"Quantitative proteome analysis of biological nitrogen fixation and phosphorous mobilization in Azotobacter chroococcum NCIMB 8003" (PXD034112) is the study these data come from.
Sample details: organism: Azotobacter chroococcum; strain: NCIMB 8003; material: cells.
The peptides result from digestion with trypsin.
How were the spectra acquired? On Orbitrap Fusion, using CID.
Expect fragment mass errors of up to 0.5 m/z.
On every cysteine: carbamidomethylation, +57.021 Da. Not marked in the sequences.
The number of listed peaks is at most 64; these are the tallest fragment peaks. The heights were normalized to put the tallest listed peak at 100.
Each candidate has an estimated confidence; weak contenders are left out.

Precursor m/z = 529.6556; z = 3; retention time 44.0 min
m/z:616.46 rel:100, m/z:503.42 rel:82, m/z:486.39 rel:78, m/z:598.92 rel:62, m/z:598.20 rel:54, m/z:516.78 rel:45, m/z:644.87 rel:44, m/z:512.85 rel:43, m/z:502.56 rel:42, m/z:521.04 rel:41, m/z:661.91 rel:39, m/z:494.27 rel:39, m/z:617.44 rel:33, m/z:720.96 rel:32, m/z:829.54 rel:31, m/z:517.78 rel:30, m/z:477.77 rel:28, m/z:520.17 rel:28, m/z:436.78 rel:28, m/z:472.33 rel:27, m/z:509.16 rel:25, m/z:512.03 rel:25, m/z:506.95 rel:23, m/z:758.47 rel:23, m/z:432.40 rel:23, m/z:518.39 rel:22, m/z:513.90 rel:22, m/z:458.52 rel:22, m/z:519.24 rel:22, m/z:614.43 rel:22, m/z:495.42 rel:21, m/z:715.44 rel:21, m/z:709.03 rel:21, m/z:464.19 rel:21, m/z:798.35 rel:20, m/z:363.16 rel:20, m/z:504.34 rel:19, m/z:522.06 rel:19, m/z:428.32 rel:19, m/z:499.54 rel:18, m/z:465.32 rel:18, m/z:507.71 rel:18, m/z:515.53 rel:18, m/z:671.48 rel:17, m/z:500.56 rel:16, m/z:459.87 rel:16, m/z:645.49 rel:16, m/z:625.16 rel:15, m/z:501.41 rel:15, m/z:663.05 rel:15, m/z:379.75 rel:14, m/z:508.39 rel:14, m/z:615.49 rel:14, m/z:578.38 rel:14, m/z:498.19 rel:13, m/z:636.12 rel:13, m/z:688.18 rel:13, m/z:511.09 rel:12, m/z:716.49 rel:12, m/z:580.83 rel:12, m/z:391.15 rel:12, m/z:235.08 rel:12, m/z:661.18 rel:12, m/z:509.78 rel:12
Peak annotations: {"y6": 616.46, "y5": 503.42, "b9^2": 486.39, "y6 M+1": 617.44, "b14^2": 720.96, "y8": 829.54, "b8^2": 436.78, "b7": 758.47, "y4": 432.40, "y7": 715.44, "y5 M+1": 504.34, "b13^2": 671.48, "b7^2": 379.75, "b11^2": 578.38, "b12^2": 636.12, "y7 M+1": 716.49}
Best hit: KKMLTGVNVLADAVK
Match confidence: 0.99
Alternatives: nothing close
Modifications: none; Formula: C70H127N19O20S; Calculated monoisotopic mass: 1585.9225 Da; Intensity explained: 32%; Bond coverage: 8 of 14; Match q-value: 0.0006